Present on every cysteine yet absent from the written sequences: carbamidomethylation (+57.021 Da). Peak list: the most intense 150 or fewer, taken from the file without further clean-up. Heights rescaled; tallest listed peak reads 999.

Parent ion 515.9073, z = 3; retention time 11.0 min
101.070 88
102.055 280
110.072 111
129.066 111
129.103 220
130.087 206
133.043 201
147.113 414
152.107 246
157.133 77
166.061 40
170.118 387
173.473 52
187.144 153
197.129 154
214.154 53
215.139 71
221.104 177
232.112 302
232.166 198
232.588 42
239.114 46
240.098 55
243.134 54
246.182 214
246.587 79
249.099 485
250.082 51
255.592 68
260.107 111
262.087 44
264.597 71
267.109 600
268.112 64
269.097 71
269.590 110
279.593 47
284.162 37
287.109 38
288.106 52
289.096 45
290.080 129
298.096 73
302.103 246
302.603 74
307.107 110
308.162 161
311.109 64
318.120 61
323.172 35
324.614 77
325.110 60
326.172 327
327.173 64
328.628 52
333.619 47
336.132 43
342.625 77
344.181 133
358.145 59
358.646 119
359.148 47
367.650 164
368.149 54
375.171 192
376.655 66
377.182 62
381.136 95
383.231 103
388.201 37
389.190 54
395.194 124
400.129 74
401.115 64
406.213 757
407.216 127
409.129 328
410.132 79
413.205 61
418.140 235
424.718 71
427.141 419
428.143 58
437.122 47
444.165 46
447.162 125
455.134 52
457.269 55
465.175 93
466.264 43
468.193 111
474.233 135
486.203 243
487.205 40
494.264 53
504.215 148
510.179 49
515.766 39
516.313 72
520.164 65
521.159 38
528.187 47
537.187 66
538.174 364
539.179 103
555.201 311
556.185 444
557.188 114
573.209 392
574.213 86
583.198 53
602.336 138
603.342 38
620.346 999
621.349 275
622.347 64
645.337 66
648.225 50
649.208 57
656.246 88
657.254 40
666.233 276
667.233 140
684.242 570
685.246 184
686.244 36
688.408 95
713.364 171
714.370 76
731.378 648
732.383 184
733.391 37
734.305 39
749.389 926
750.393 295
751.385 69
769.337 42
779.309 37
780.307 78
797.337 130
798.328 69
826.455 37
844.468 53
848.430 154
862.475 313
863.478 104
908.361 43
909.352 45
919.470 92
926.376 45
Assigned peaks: 147.113 y1 +K, 246.182 y2 +V, 406.213 y3 +C, 620.346 y4 +K(hib), 749.389 y5 +E, 862.475 y6 +L, 267.109 b2 +EH, 427.141 b3 +C, 556.185 b4 +E, 684.242 b5 +Q, 342.625 b5^2, 926.376 b7 +LE, 129.103 y1-18, 130.087 y1-17, 388.201 y3-18, 389.190 y3-17, 602.336 y4-18, 731.378 y5-18, 844.468 y6-18, 249.099 b2-18, 409.129 b3-18, 538.174 b4-18, 269.590 b4-18^2, 666.233 b5-18, 333.619 b5-18^2, 779.309 b6-18, 780.307 b6-17, 908.361 b7-18, 909.352 b7-17, 102.055 a1, 239.114 a2, 528.187 a4, 656.246 a5, 215.139 internal-LE-28, 232.112 internal-CV-28, 243.134 internal-LE, 260.107 internal-CV, 262.087 internal-CE-28, 290.080 internal-CE, 298.096 internal-HC, 326.172 internal-EK(hib)-18, 344.181 internal-EK(hib), 375.171 internal-K(hib)C, 400.129 internal-CEQ-18, 418.140 internal-CEQ, 457.269 internal-LEK(hib), 486.203 internal-EK(hib)C-18, 504.215 internal-EK(hib)C, 555.201 internal-HCEQ, 101.070 imm(Q), 110.072 imm(H), 133.043 imm(C(cam)), 268.112 b2+i, 327.173 internal-EK(hib)-18+i, 407.216 y3+i, 410.132 b3-18+i, 428.143 b3+i, 487.205 internal-EK(hib)C-18+i, 539.179 b4-18+i, 557.188 b4+i, 603.342 y4-18+i, 621.349 y4+i, 622.347 y4+2i, 657.254 a5+i, 667.233 b5-18+i, 685.246 b5+i, 686.244 b5+2i, 732.383 y5-18+i, 733.391 y5-18+2i, 750.393 y5+i, 863.478 y6+i
Proposed peptide: EHCEQLEK(hib)CVK
Match confidence: good, 90%
PTMs: hydroxyisobutyrylation on K8
Chemical formula: C63H104N18O23S2
Mass error: +2.4 ppm
Share of listed intensity explained: 67%
Backbone bonds with an ion: 9 of 10
Species: Mus musculus
Measured neutral mass: 1544.700 Da
Order taken from the database: E1-H2

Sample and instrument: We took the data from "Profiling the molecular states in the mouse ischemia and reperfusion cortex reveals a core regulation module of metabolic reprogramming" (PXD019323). Species: Mus musculus. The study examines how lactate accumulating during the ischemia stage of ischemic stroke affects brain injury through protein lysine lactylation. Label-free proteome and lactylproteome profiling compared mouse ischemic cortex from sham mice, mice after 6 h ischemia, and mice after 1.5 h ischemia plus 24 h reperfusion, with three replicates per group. The proteins underwent trypsin digestion. Instrument: Q Exactive Plus (fragmentation by HCD).